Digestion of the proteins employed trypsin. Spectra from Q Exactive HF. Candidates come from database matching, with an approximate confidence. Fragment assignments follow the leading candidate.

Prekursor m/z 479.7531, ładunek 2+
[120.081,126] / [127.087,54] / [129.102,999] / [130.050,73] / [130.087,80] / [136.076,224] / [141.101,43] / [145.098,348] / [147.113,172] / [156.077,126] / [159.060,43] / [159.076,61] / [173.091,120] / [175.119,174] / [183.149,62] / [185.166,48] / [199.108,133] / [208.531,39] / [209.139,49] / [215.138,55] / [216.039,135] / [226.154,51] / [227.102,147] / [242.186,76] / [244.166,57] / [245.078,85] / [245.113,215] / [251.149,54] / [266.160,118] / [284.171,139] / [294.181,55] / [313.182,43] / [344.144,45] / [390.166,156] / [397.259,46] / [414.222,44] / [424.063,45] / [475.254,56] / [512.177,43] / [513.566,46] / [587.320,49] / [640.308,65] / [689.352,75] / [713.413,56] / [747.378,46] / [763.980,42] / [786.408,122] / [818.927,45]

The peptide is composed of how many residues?
8 residues long.

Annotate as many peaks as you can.
y1 = 147.11, y2 = 284.17, y3 = 397.26, y5 = 689.35, y6 = 786.41, b2 = 173.09, y1-H2O = 129.10, y1-NH3 = 130.09, y2-H2O = 266.16, a2 = 145.10, internal PEY = 390.17, internal PEYLH = 640.31, Y immonium = 136.08

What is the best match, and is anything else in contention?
{"TAPEYLHK": "almost certain"}

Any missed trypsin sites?
There are none.